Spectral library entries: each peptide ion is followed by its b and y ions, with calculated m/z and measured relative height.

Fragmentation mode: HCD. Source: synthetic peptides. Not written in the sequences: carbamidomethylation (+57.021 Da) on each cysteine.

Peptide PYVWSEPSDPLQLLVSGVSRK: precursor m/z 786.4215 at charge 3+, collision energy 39
147.113 18 y(1)
261.123 100 b(2)
360.192 41 b(3)
390.246 8 y(3)
546.271 11 b(4)
633.368 45 y(6)
648.904 7 y(12)²⁺
732.436 56 y(7)
762.346 20 b(6)
798.459 10 y(15)²⁺
845.520 43 y(8)
958.604 34 y(9)
1061.457 14 b(9)
1086.663 20 y(10)
1296.800 26 y(12)
1595.911 6 y(15)

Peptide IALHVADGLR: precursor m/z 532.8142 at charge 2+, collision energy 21
175.119 6 y(1)
185.128 20 b(2)
298.213 9 b(3)
345.224 39 y(3)
384.212 82 y(7)²⁺
435.271 30 b(4)
440.754 100 y(8)²⁺
460.251 8 y(4)
476.272 34 y(9)²⁺
531.289 63 y(5)
534.340 45 b(5)
605.377 7 b(6)
630.357 52 y(6)
720.404 29 b(7)
767.416 29 y(7)
880.500 11 y(8)
890.509 3 b(9)

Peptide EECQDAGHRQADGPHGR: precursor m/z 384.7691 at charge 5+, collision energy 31
175.119 19 y(1)
185.103 28 y(3)²⁺
232.140 62 y(2)
233.630 24 y(4)²⁺
262.140 100 y(5)²⁺
319.654 9 y(6)²⁺
331.837 11 y(9)³⁺
369.199 59 y(3)
377.524 33 y(10)³⁺
396.531 54 y(11)³⁺
420.210 35 y(12)³⁺
458.552 21 y(13)³⁺
466.252 16 y(4)
497.252 21 y(9)²⁺
523.274 48 y(5)
565.782 8 y(10)²⁺
594.292 17 y(11)²⁺
638.300 10 y(6)
709.338 7 y(7)

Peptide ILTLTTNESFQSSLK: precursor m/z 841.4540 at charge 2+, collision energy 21
147.113 14 y(1)
227.175 34 b(2)
260.197 8 y(2)
328.223 46 b(3)
347.229 15 y(3)
434.261 27 y(4)
441.307 22 b(4)
542.355 22 b(5)
562.320 17 y(5)
621.304 11 y(11)²⁺
643.403 9 b(6)
677.846 17 y(12)²⁺
709.388 14 y(6)
728.370 100 y(13)²⁺
757.445 8 b(7)
784.912 25 y(14)²⁺
796.420 45 y(7)
886.488 15 b(8)
925.463 33 y(8)
973.520 7 b(9)
1039.505 52 y(9)
1120.589 2 b(10)
1140.553 79 y(10)
1241.601 97 y(11)
1248.647 14 b(11)
1354.685 25 y(12)
1455.733 31 y(13)